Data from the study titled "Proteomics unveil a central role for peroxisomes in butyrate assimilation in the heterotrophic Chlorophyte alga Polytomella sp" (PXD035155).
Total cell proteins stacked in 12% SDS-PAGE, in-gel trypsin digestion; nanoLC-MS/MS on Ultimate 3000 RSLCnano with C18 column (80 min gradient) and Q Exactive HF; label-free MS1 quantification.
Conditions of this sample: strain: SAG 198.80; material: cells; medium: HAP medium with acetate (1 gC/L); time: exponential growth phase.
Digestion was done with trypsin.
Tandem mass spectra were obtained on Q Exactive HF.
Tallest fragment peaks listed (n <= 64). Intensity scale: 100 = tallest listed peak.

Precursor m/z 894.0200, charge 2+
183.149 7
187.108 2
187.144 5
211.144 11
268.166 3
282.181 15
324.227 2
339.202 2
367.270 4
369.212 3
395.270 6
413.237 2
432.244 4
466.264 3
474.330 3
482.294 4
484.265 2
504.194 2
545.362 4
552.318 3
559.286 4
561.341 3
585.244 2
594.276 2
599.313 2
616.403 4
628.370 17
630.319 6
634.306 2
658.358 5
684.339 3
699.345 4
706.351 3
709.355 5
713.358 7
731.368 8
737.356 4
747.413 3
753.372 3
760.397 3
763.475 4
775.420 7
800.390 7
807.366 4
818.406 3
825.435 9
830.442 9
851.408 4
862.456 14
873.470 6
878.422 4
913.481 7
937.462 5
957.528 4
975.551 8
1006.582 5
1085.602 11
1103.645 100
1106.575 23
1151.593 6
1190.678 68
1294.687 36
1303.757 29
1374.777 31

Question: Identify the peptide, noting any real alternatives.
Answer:
* TTPLALSPSGVFAATIIK | 99%

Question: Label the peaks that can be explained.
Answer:
* 183.15 = internal PL-28
* 211.14 = internal PL
* 282.18 = internal PLA
* 369.21 = internal ALSP
* 413.24 = b4
* 466.26 = b5-18
* 474.33 = y4
* 482.29 = internal PLALS
* 545.36 = y5
* 552.32 = y11^2
* 559.29 = internal PSGVFA
* 616.40 = y6
* 763.48 = y7
* 1006.58 = y10
* 1103.65 = y11
* 1190.68 = y12
* 1303.76 = y13
* 1374.78 = y14

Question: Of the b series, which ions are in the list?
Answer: b4.

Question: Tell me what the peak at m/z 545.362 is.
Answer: The ion observed at m/z 545.362 is y5. It represents the last 5 residues (ATIIK), charge 1+.

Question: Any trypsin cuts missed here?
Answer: Missed cleavages: none.

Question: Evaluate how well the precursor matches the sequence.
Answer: Theoretical m/z 894.0193; mass error +0.8 ppm.